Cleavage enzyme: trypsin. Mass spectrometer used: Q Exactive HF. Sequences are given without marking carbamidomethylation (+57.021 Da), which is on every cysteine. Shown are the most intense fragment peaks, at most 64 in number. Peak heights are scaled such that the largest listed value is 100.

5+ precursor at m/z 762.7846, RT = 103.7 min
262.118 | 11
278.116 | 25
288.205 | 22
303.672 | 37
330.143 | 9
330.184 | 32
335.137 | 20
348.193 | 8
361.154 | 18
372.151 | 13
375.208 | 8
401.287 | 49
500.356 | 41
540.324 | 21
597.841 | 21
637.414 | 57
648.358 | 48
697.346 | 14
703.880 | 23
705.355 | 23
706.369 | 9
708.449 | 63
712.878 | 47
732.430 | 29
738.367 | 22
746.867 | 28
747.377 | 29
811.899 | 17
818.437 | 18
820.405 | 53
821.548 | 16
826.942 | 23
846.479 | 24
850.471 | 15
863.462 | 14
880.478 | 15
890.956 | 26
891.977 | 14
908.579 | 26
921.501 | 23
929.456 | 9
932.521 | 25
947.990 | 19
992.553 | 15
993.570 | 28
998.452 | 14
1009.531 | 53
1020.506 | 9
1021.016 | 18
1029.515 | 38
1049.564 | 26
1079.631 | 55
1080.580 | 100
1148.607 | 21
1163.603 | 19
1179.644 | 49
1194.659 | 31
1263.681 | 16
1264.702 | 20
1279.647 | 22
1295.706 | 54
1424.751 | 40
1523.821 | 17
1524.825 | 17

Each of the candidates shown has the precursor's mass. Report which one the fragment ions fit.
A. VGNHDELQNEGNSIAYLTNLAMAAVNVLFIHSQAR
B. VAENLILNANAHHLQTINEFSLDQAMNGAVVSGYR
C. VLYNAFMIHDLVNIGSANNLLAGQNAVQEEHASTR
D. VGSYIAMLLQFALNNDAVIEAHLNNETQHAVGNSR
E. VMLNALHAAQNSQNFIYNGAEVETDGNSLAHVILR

VMLNALHAAQNSQNFIYNGAEVETDGNSLAHVILR, choice E. Matching b and y ions: 1 for A, 2 for B, 0 for C, 0 for D and 26 for E.

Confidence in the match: 99%
Peak labels: 708.449 = y6 | 637.414 = y5 | 1079.631 = y10 | 1295.706 = y12 | 820.405 = b15^2+ | 401.287 = y3 | 648.358 = y12^2+ | 712.878 = y13^2+ | 500.356 = y4 | 1424.751 = y13 | 1029.515 = y19^2+ | 1194.659 = y11 | 746.867 = b14^2+ | 908.579 = y8 | 890.956 = y17^2+ | 1049.564 = b10 | 278.116 = int(YN) | 921.501 = b9 | 703.880 = y13-H2O^2+ | 826.942 = y15^2+ | 288.205 = y2 | 738.367 = b14-NH3^2+ | 540.324 = y10^2+ | 597.841 = y11^2+ | 335.137 = int(YNG) | 947.990 = y18^2+ | 1163.603 = b11 | 1021.016 = y19-NH3^2+ | 818.437 = y15-NH3^2+ | 811.899 = b15-NH3^2+ | 1524.825 = y14 13C | 1523.821 = y14 | 821.548 = y7 | 850.471 = b8 | 372.151 = int(NGAE) | 262.118 = int(NF) | 330.143 = int(QNS) | 1020.506 = y19-H2O^2+